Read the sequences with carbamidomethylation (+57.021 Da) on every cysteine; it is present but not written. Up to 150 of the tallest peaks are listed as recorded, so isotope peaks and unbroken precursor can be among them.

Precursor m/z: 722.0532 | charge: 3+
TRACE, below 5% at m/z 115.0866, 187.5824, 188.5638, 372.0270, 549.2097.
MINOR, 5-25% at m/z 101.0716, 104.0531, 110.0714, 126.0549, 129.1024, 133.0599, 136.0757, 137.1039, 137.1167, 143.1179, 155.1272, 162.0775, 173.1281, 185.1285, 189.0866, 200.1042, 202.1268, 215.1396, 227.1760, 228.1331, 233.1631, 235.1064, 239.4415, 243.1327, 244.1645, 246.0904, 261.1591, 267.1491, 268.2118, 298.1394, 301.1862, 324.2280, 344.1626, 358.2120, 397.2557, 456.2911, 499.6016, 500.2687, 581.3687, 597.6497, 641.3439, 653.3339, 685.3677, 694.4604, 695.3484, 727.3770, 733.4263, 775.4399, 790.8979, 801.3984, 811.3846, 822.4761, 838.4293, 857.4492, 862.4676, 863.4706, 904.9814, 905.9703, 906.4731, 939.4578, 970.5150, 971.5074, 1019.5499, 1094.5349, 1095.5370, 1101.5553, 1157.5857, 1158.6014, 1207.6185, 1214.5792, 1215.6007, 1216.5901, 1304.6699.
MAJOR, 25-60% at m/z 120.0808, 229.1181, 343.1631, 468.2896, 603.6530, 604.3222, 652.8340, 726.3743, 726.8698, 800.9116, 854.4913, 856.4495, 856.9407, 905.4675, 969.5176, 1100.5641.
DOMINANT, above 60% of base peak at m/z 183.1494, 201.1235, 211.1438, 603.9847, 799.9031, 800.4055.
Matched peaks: 244.1645 -> y2, 301.1862 -> y3, 733.4263 -> y7, 862.4676 -> y8, 500.2687 -> y9(2+), 1100.5641 -> y10, 1157.5857 -> y11, 1304.6699 -> y12, 652.8340 -> y12(2+), 726.3743 -> y13(2+), 799.9031 -> y14(2+), 856.4495 -> y15(2+), 904.9814 -> y16(2+), 603.6530 -> y16(3+), 641.3439 -> y17(3+), 129.1024 -> y1-H2O, 358.2120 -> y7-H2O(2+), 790.8979 -> y14-H2O(2+), 324.2280 -> int. LPI, 110.0714 -> Imm-H, 120.0808 -> Imm-F, 603.9847 -> y16(3+) 13C, 604.3222 -> y16(3+) 13C2, 653.3339 -> y12(2+) 13C, 726.8698 -> y13(2+) 13C, 727.3770 -> y13(2+) 13C2, 800.4055 -> y14(2+) 13C, 800.9116 -> y14(2+) 13C2, 863.4706 -> y8 13C
Peptide call: NKLPIFFFGTHETAFLGPK [0.85]
Chemical formula: C106H154N24O25 | Calculated monoisotopic mass: 2163.1517 Da | Precursor error: -6.4 ppm | Matched intensity: 42% | Source protein: PC4 and SFRS1-interacting protein (PSIP1, O75475) | Species: Homo sapiens | Stretches of unproven order: N1-K2, T13-L16, P18-K19

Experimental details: Species of origin: Homo sapiens. The sample: material: FFPE prostate tissue; extract: whole cell protein extract; method: super-SILAC spike-in, SAX fractionation, Q Exactive. Method used for fragmentation: HCD.